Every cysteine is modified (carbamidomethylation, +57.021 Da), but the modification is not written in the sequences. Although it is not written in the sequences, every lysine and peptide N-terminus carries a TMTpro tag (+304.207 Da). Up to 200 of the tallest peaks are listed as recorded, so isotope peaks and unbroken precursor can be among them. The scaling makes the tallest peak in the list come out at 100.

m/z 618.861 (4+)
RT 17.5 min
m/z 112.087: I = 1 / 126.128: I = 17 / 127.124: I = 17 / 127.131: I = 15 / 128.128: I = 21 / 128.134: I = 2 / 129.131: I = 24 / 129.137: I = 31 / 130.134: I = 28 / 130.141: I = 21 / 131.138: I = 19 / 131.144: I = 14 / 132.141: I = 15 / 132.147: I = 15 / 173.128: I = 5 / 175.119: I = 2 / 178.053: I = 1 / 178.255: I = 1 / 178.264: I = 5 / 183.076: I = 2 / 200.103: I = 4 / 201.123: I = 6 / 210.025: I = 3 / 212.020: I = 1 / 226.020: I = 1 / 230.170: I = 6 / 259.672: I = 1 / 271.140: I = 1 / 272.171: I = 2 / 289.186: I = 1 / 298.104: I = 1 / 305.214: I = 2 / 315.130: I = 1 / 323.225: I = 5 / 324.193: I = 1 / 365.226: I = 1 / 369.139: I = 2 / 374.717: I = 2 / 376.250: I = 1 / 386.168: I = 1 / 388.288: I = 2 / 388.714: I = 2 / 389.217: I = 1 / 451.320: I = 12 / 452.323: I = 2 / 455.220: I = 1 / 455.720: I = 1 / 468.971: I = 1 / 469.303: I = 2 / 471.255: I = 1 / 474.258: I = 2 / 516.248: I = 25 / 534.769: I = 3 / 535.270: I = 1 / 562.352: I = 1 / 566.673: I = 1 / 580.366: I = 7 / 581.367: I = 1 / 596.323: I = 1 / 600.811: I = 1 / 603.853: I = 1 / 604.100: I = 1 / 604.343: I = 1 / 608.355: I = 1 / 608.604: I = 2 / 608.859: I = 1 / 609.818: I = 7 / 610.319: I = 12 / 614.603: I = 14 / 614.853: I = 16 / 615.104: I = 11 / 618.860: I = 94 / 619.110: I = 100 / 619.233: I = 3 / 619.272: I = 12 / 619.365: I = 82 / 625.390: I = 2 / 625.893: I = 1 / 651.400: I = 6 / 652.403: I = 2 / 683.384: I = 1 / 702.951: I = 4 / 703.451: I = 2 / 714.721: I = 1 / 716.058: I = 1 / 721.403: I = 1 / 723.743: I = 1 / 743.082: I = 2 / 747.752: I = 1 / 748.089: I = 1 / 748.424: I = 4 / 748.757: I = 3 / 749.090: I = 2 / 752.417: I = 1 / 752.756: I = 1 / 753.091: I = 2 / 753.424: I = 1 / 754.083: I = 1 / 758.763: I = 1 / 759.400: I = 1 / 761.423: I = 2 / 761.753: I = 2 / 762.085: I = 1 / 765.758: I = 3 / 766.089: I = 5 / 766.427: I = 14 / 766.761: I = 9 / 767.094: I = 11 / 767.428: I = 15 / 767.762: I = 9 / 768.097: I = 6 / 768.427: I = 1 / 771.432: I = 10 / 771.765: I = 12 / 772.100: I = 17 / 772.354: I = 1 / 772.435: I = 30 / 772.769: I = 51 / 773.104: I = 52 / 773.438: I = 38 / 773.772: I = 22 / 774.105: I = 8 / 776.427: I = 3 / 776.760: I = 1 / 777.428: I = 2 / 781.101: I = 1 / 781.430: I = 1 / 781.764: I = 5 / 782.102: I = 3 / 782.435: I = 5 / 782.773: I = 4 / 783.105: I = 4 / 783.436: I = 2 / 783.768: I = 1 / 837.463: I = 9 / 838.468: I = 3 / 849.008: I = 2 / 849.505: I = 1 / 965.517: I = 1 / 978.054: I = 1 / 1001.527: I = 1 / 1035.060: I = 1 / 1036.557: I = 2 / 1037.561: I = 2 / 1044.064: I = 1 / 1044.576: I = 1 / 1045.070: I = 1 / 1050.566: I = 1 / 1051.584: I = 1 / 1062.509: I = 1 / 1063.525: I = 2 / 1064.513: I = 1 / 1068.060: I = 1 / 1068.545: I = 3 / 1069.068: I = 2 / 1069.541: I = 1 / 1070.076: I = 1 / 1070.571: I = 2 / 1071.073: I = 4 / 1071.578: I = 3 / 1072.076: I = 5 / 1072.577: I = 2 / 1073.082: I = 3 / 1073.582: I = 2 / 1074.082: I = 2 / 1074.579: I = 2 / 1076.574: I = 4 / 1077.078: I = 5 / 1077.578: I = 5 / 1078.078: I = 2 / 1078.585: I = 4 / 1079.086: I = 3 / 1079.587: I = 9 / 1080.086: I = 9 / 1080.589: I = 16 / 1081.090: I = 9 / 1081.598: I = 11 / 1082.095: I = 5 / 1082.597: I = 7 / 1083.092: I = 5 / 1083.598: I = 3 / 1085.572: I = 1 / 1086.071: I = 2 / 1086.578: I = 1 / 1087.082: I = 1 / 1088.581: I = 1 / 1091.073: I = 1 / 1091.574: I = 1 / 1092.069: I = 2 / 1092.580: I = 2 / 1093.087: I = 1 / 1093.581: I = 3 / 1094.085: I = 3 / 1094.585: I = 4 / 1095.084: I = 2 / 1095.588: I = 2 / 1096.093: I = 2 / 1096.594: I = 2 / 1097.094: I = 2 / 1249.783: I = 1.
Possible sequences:
  GREEYEGPNKKPR (prob. 90%)
Calculated monoisotopic mass: 2471.4066 Da
Matched intensity: 45%
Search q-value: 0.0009
Source protein: Splicing factor, proline- and glutamine-rich (Sfpq, Q8VIJ6)
Residues: 686-698
Measured neutral mass: 2471.415 Da
Stretches of unproven order: G1-R2, Y5-E6, G7-K11
Assigned peaks: precursor^4 iso1 = 619.110, precursor^4 = 618.860, precursor^4 iso2 = 619.365, reporter = 129.137, reporter = 130.134, reporter = 129.131, reporter = 130.141, reporter = 128.128, reporter = 131.138, reporter = 127.124, reporter = 126.128, precursor-NH3^4 iso1 = 614.853, reporter = 127.131, reporter = 132.147, reporter = 132.141, precursor-NH3^4 = 614.603, reporter = 131.144, precursor-NH3^4 iso2 = 615.104, a4 = 748.424, y7^2 = 702.951, b4 = 776.427, b6^2 = 534.769, b6 = 1068.545, b4^2 = 388.714, y9^2 = 849.008, y7^2 iso1 = 703.451, reporter = 128.134, whole tag = 305.214, y2 = 272.171, y7^3 iso1 = 469.303, y1 = 175.119, b4 iso1 = 777.428, b6^2 iso1 = 535.270, b2^2 = 259.672, y7^3 = 468.971, b4^2 iso1 = 389.217, b6 iso1 = 1069.541, b3^2 = 324.193, y9^2 iso1 = 849.505, b4-NH3 = 759.400, y11^2 = 978.054, imm R-NH3 = 112.087

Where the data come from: The origin of the sample is Mus musculus. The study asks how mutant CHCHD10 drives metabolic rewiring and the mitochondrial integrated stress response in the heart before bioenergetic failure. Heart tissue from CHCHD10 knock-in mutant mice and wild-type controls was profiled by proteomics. Digestion of the proteins employed trypsin. The fragmentation method was HCD, and the measurements were made on Orbitrap Fusion Lumos.